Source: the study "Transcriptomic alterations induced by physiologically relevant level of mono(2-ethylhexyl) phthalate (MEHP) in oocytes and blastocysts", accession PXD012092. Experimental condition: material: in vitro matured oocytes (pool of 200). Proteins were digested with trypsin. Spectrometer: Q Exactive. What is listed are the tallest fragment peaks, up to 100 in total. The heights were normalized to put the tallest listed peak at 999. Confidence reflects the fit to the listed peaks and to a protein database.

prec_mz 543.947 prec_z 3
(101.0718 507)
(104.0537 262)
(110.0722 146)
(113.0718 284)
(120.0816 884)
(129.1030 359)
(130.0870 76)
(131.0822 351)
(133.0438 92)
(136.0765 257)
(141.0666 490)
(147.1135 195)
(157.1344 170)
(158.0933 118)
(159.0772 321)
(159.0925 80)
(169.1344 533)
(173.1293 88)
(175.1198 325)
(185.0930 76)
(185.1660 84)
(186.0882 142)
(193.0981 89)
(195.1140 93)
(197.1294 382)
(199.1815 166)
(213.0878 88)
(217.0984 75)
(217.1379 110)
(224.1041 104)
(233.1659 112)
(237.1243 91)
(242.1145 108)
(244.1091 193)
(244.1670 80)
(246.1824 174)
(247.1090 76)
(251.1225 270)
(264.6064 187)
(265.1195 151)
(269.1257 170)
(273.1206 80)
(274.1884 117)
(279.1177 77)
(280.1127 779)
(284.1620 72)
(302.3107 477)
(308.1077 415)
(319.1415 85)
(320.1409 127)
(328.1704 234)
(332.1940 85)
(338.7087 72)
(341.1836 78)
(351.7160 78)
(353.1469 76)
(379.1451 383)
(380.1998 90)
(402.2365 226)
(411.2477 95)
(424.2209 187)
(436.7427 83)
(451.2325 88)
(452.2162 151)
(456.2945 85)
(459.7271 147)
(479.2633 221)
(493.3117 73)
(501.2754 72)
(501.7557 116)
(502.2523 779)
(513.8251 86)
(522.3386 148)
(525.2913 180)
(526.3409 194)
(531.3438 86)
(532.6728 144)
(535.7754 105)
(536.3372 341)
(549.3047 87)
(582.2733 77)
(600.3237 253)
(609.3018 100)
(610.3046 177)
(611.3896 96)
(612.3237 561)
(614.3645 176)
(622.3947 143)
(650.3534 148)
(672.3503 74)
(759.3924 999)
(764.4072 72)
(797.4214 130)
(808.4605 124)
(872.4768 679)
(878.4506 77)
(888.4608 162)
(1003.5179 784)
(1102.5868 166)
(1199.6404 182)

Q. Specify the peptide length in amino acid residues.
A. It has 15 residues.

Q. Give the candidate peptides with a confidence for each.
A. GTQGSPVMLFSNHVR
Certainty: 0.99

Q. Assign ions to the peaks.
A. 101.0718 [imm Q]; 104.0537 [imm M]; 110.0722 [imm H]; 120.0816 [imm F]; 131.0822 [a_2]; 141.0666 [b_2-H2O]; 158.0933 [y_1-NH3]; 159.0772 [b_2]; 175.1198 [y_1]; 224.1041 [int. GSP-H2O]; 242.1145 [int. GSP]; 269.1257 [b_3-H2O]; 273.1206 [int. QGS]; 274.1884 [y_2]; 284.1620 [int. SPV]; 328.1704 [int. PVM]; 341.1836 [int. GSPV]; 380.1998 [y_6(2+)]; 411.2477 [y_3]; 436.7427 [y_7(2+)]; 525.2913 [y_4]; 600.3237 [y_10(2+)]; 609.3018 [b_7-H2O]; 612.3237 [y_5]; 672.3503 [y_12(2+)]; 759.3924 [y_6]; 872.4768 [y_7]; 1003.5179 [y_8]; 1102.5868 [y_9]; 1199.6404 [y_10]

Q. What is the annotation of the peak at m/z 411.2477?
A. The peak at m/z 411.2477 is assigned to y_3, which represents the last 3 residues (HVR), charge 1+.

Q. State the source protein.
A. PIWIL3 (PIWIL3, E1B838), residues 133 to 147.